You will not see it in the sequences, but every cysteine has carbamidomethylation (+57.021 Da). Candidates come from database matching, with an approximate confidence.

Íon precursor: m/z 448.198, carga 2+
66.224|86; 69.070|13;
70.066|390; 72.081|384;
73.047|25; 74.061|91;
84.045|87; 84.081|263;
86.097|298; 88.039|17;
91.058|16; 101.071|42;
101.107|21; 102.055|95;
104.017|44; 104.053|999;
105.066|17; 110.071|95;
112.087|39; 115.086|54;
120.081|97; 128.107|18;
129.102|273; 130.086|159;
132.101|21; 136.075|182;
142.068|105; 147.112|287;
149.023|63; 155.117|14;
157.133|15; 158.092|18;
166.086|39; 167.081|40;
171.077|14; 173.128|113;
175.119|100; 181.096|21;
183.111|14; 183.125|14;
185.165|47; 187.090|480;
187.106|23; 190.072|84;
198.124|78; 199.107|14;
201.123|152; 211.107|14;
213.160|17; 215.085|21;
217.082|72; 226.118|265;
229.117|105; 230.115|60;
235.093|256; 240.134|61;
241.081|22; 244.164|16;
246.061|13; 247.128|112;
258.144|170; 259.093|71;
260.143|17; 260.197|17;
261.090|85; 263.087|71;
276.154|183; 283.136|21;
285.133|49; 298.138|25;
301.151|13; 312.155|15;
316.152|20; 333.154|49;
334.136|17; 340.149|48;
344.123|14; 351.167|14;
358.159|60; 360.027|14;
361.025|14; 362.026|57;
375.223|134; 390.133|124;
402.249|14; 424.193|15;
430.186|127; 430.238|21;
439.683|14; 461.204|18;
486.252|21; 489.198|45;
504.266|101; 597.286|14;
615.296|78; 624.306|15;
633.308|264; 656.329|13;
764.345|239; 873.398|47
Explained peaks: y1 at 147.11, y2 at 276.15, y3 at 375.22, y4 at 504.27, y5 at 633.31, y6 at 764.35, b2 at 263.09, y1-H2O at 129.10, y1-NH3 at 130.09, y2-H2O at 258.14, y4-H2O at 486.25, y5-H2O at 615.30, a2 at 235.09, p-NH3 2+ at 439.68, internal EEV-H2O at 340.15, internal EEV at 358.16, internal MEE at 390.13, internal MEEV at 489.20, V immonium at 72.08, E-H2O immonium at 84.05, K-NH3 immonium at 84.08, K immonium at 101.11, E immonium at 102.06, M immonium at 104.05
Putative peptide: MMEEVEK, 99%
Modified residues: none; Elemental formula: C36H62N8O14S2; Calculated monoisotopic mass: 894.3827 Da; Explained intensity: 49%; Backbone bonds with an ion: 6 of 6; Organism: Mus musculus

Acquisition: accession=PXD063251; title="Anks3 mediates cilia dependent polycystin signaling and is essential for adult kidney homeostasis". Sampled organism(s): Mus musculus. Experimental condition: strain: Pkd1 flox/flox; Pax8rtTA; TetOCre; material: primary kidney cell culture; extract: anti-Anks3 immunoprecipitate, 75 kDa gel band. Enzymatic digestion was performed using trypsin. Instrument for these spectra: Q Exactive Plus.